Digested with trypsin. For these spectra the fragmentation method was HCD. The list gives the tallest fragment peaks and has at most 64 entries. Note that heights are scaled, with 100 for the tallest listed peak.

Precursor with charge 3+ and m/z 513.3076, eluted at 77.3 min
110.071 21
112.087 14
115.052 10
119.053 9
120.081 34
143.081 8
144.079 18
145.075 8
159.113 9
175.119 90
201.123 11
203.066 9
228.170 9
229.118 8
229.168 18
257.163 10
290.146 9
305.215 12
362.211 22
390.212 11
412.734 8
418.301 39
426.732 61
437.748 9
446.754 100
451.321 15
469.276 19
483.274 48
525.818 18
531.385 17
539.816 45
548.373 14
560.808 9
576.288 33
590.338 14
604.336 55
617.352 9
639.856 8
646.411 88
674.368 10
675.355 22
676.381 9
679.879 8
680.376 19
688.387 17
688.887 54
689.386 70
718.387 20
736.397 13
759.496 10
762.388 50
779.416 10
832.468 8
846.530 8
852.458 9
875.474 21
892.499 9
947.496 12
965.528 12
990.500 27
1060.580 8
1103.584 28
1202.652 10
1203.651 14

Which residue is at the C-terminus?
Residue: arginine (R).

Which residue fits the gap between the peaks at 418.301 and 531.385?
Here the gap is 113.084, a match for leucine or isoleucine (L/I) with its residue mass of 113.084.

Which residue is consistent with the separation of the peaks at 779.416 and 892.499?
The spacing comes out at 113.083. That corresponds to leucine or isoleucine (L/I), residue mass 113.084.

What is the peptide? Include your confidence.
(+304.21)-LLDLSVFRDR - confident

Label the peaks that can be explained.
* 112.087 = R-NH3 immonium
* 120.081 = F immonium
* 175.119 = y(1)
* 201.123 = internal-LS
* 229.118 = internal-LD
* 290.146 = y(2)
* 305.215 = cleaved tag
* 390.212 = y(6)^2
* 418.301 = b(1)
* 437.748 = y(7)-H2O^2
* 446.754 = y(7)^2
* 531.385 = b(2)
* 560.808 = y(9)^2
* 576.288 = y(4)-NH3
* 646.411 = b(3)
* 674.368 = y(5)-H2O
* 675.355 = y(5)-NH3
* 759.496 = b(4)
* 762.388 = y(6)-NH3
* 779.416 = y(6)
* 846.530 = b(5)
* 875.474 = y(7)-NH3
* 892.499 = y(7)
* 990.500 = y(8)-NH3
* 1103.584 = y(9)-NH3

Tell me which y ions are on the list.
y1, y2, y6, y7 and y9.

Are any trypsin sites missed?
1, C-terminal to R8.

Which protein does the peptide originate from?
Monocarboxylate transporter 4 (SLC16A3, O15427), residues 217 to 226.

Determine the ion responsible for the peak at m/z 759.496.
m/z 759.496, ion b(4), the first 4 residues (LLDL), charge 1+.